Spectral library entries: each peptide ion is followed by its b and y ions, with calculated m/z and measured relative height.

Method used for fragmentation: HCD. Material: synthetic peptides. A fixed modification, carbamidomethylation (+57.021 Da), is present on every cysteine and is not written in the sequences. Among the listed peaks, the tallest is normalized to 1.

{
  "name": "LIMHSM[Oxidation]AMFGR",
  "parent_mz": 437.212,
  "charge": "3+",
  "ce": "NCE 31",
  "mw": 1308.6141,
  "mz_values": [175.119,227.175,232.140,248.141,291.657,364.665,365.175,379.209,476.710,495.275,510.249,542.230,581.286,598.772,728.322,729.342,800.379,815.354,931.420,952.413],
  "intensity_values": [0.21,0.14,0.16,0.01,0.03,0.01,0.04,0.62,1.00,0.02,0.49,0.49,0.43,0.23,0.18,0.10,0.11,0.79,0.01,0.14],
  "label": ["y1","b2","y2","b4^2+","b5^2+","y6^2+","b6^2+","y3","y8^2+","b4","y4","y9^2+","y5","y10^2+","y6","b6","b7","y7","b8","y8"]
}

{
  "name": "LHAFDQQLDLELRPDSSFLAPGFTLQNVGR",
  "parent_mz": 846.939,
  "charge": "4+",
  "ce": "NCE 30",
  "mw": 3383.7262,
  "mz_values": [175.119,232.140,251.150,322.187,331.209,343.701,356.674,420.704,445.252,467.759,469.256,527.279,534.759,544.796,573.310,580.315,584.283,686.394,712.341,735.387,787.442,790.415,840.400,896.455,934.491,934.510,939.971,953.484,981.513,983.487,991.532,1045.535,1057.021,1068.511,1088.585,1113.563,1149.082,1159.622,1181.595,1226.119,1310.638,1423.722,1579.823],
  "intensity_values": [0.05,0.09,0.23,0.13,0.03,0.01,0.01,0.02,0.11,0.01,0.04,0.01,0.02,1.00,0.26,0.11,0.07,0.19,0.04,0.01,0.25,0.05,0.07,0.04,0.10,0.10,0.02,0.04,0.01,0.16,0.20,0.02,0.33,0.05,0.66,0.22,0.34,0.07,0.02,0.02,0.02,0.02,0.01],
  "label": ["y1","y2","b2","b3","y3","y6^2+","b6^2+","b7^2+","y4","y8^2+","b4","b13^3+","b9^2+","y10^2+","y5","y11^2+","b5","y6","b6","y20^3+","y7","b13^2+","b7","b15^2+","y25^3+","y8","b16^2+","b8","y18^2+","b17^2+","y9","y28^3+","b18^2+","b9","y10","b19^2+","b20^2+","y11","b10","b22^2+","b11","b12","b13"]
}

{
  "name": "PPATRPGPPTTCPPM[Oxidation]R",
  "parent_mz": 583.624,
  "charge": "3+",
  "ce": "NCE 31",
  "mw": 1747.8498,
  "mz_values": [175.119,195.113,258.634,339.190,387.716,419.207,516.260,613.786,617.306,676.291,742.361,777.338,777.879,826.406,878.386,975.439,1226.566],
  "intensity_values": [0.07,0.02,0.03,0.06,0.03,0.02,0.10,0.02,0.04,0.04,0.09,0.03,0.25,1.00,0.02,0.04,0.02],
  "label": ["y1","b2","y4^2+","b7^2+","b8^2+","y3","y4","y11^2+","b12^2+","y5","y13^2+","y6","y14^2+","y15^2+","y7","y8","y11"]
}

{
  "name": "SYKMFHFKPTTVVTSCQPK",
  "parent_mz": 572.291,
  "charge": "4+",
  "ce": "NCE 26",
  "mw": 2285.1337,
  "mz_values": [147.113,244.166,251.103,310.147,360.671,397.686,410.205,456.897,489.920,510.238,522.943,532.255,556.625,619.287,634.318,657.307,679.353,681.666,684.842,720.334,734.376,783.911,794.365,819.403,834.434,941.434],
  "intensity_values": [0.08,0.06,0.04,0.02,0.17,0.03,0.07,0.03,0.07,0.04,0.05,0.15,0.06,0.47,0.03,0.06,0.04,0.03,0.24,1.00,0.99,0.18,0.06,0.30,0.03,0.04],
  "label": ["y1","y2","b2","y5^2+","y6^2+","b6^2+","y7^2+","b11^3+","b12^3+","b4","b13^3+","y4","b14^3+","y5","b10^2+","b5","y17^3+","b17^3+","b11^2+","y6","b12^2+","b13^2+","b6","y7","b14^2+","b7"]
}